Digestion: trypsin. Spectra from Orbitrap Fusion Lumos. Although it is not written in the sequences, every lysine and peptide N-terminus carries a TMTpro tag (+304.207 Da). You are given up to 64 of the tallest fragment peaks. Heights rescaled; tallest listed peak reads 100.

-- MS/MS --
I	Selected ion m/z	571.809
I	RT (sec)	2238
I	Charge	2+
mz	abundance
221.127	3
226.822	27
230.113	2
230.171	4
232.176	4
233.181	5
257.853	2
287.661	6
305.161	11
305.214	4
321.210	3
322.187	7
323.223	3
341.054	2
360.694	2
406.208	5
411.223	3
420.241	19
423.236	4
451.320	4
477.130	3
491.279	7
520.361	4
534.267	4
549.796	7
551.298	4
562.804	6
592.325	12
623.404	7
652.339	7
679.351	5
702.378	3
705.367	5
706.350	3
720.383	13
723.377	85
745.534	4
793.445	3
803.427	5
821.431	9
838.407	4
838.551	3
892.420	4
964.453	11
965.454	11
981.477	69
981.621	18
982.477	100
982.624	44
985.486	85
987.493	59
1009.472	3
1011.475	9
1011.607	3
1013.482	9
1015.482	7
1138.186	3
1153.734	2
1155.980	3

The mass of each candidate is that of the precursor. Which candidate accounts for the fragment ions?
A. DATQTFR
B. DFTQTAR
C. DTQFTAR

DATQTFR, choice A.

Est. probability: 0.99
Annotation:
m/z 305.16: y2-NH3
m/z 305.21: cleaved tag
m/z 322.19: y2
m/z 406.21: y3-NH3
m/z 420.24: b1
m/z 423.24: y3
m/z 491.28: b2
m/z 534.27: y4-NH3
m/z 551.30: y4
m/z 562.80: precursor-H2O²⁺
m/z 592.33: b3
m/z 652.34: y5
m/z 702.38: b4-H2O
m/z 705.37: y6-H2O
m/z 706.35: y6-NH3
m/z 720.38: b4
m/z 723.38: y6
m/z 803.43: b5-H2O
m/z 821.43: b5